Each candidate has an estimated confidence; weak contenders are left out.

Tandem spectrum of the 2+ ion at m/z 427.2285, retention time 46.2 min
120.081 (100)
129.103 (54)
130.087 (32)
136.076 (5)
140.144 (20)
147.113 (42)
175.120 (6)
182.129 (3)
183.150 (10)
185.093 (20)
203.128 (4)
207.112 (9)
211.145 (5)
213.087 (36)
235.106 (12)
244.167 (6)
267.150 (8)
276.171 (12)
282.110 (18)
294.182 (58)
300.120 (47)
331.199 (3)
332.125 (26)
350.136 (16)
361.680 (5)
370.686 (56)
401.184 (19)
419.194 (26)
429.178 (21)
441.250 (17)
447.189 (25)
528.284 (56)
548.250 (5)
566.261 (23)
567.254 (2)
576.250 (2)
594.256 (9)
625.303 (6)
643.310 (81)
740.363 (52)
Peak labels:
* 147.113 = y1
* 294.182 = y2
* 441.250 = y3
* 528.284 = y4
* 643.310 = y5
* 740.363 = y6
* 370.686 = y6++
* 211.145 = b2
* 129.103 = y1-H2O
* 130.087 = y1-NH3
* 276.171 = y2-H2O
* 625.303 = y5-H2O
* 361.680 = y6-H2O++
* 183.150 = a2
* 185.093 = internal PD-CO
* 207.112 = internal SF-CO
* 213.087 = internal PD
* 235.106 = internal SF
* 282.110 = internal PDS-H2O
* 300.120 = internal PDS
* 332.125 = internal DSF-H2O
* 350.136 = internal DSF
* 447.189 = internal PDSF
* 594.256 = internal PDSFF
* 120.081 = F immonium
Putative peptide: LPDSFFK - firm, 99%
PTMs: none
Elemental formula: C42H60N8O11
Precursor mass error: +5.0 ppm
Intensity explained: 84%
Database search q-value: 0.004
Species: Homo sapiens
Precursor neutral mass: 852.442 Da

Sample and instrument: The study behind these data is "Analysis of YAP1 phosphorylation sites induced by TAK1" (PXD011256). Source organism: Homo sapiens. Conditions of this sample: strain: HEK293T; material: cells; genotype: Flag-YAP with HA-TAK1 kinase-dead overexpression; extract: anti-Flag immunoprecipitate (YAP). Digestion was done with trypsin. Recorded with HCD fragmentation (instrument: LTQ Orbitrap Elite).